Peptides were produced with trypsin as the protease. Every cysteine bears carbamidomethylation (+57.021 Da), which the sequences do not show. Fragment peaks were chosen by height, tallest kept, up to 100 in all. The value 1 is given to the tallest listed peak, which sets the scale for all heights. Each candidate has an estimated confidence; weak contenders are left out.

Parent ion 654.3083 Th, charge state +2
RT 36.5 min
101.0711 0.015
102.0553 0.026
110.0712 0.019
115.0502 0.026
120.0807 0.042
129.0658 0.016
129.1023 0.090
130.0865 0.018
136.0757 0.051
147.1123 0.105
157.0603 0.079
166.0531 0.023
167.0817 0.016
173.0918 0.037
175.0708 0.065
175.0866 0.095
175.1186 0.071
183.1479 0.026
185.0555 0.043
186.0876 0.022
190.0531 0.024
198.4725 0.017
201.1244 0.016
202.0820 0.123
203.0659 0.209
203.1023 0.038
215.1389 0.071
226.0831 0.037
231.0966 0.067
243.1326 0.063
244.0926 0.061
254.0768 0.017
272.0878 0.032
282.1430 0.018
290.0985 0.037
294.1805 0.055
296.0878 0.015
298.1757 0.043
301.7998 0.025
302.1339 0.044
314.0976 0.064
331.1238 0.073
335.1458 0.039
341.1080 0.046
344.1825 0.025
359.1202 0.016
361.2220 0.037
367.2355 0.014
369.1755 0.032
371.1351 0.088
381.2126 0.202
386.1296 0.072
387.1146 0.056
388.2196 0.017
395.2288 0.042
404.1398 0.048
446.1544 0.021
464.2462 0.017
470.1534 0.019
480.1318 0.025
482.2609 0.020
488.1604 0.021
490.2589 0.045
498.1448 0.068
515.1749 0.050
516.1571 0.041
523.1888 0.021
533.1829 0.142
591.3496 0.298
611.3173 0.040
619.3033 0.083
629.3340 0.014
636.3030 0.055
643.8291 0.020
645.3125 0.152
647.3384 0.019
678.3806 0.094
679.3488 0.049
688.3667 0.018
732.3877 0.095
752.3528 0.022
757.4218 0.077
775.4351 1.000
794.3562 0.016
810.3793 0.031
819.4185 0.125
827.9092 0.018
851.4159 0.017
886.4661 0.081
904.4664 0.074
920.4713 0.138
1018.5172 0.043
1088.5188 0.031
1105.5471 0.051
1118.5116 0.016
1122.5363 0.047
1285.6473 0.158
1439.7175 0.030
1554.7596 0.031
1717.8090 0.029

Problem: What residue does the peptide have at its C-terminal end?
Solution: Lysine, written K.

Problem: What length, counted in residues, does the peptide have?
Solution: Number of residues: 12.

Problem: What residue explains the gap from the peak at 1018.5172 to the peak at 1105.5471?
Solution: The step is 87.0299; serine (S) has residue mass 87.0320 and matches it.

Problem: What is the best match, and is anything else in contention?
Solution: SDSNEPSPISFK [high]

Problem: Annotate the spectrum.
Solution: y1 (147.1123), y2 (294.1805), y3 (381.2126), y5 (591.3496), y6 (678.3806), y7 (775.4351), y7²⁺ (388.2196), y9 (1018.5172), y10 (1105.5471), b2 (203.0659), b3 (290.0985), b4 (404.1398), b5 (533.1829), y1-H2O (129.1023), y1-NH3 (130.0865), y7-H2O (757.4218), y8-H2O (886.4661), y10-NH3 (1088.5188), b2-H2O (185.0555), b3-H2O (272.0878), b4-H2O (386.1296), b4-NH3 (387.1146), b5-H2O (515.1749), b5-NH3 (516.1571), a2 (175.0708), IS internal (201.1244), SN internal (202.0820), NE-H2O internal (226.0831), NE internal (244.0926), PSP internal (282.1430), SPI internal (298.1757), SNE internal (331.1238), PSPI internal (395.2288), DSNE internal (446.1544), PSPIS internal (482.2609), imm(E) (102.0553), imm(F) (120.0807)

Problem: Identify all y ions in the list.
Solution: y1, y2, y3, y5, y6, y7, y9 and y10.

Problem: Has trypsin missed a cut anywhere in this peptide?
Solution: Zero missed sites.

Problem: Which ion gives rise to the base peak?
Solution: The signal at m/z 775.4351 is annotated y7: the last 7 residues (PSPISFK), charge 1+.

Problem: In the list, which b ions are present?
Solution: b2, b3, b4 and b5.